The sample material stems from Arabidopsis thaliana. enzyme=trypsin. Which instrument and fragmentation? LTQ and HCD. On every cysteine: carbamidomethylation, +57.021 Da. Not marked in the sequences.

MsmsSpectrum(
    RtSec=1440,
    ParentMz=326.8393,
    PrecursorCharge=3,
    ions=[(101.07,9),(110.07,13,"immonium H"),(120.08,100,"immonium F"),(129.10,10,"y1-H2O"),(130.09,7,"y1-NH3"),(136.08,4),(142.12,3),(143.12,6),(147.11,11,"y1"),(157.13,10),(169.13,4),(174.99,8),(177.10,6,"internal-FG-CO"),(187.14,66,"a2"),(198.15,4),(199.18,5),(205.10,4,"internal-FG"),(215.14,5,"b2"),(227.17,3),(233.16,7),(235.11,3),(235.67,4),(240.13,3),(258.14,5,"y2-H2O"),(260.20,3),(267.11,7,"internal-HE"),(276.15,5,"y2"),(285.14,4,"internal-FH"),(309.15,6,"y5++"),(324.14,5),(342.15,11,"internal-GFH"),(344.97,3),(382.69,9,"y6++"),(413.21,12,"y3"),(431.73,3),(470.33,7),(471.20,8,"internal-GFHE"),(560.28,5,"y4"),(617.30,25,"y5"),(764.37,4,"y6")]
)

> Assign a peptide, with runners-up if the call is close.
- TLFGFHEK	0.99

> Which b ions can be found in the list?
b2.

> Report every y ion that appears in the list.
y1, y2, y3, y4, y5 and y6.

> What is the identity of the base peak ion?
At m/z 120.08: immonium F, corresponding to the immonium ion of phenylalanine.

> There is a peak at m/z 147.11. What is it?
m/z 147.11: y1, the last residue (K), charge 1+.